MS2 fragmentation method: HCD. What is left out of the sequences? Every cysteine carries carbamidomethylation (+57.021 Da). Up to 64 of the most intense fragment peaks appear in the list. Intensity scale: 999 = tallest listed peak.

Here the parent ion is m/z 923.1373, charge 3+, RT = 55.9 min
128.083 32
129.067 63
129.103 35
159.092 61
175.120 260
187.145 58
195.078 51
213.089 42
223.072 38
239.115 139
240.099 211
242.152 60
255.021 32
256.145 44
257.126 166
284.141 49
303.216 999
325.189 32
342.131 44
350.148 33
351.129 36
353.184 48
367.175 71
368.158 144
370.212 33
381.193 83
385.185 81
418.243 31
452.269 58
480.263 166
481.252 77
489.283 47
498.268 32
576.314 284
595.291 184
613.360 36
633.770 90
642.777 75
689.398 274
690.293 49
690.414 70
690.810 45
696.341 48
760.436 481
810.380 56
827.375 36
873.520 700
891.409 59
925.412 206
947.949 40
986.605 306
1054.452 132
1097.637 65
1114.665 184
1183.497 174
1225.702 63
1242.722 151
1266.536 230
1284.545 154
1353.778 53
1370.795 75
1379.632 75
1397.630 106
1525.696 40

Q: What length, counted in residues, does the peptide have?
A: Its length is 24 residues.

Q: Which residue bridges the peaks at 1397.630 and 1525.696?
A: It works out to 128.066, which fits glutamine (Q) (residue mass 128.059).

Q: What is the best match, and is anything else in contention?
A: PPWVDTNDEETIQQQILALSADKR
Match confidence: confident, 99%
Also possible: -

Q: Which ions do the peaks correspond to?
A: 175.120 y1+ | 303.216 y2+ | 418.243 y3+ | 489.283 y4+ | 576.314 y5+ | 689.398 y6+ | 760.436 y7+ | 873.520 y8+ | 986.605 y9+ | 1114.665 y10+ | 1242.722 y11+ | 1370.795 y12+ | 381.193 b3+ | 480.263 b4+ | 595.291 b5+ | 696.341 b6+ | 810.380 b7+ | 925.412 b8+ | 1054.452 b9+ | 1183.497 b10+ | 1284.545 b11+ | 1397.630 b12+ | 1525.696 b13+ | 1097.637 y10-NH3+ | 1225.702 y11-NH3+ | 1266.536 b11-H2O+ | 452.269 a4+ | 242.152 int(IQ) | 256.145 int(PW-CO) | 257.126 int(QQ) | 284.141 int(PW) | 370.212 int(IQQ) | 385.185 int(QQQ) | 498.268 int(IQQQ) | 159.092 imm(W)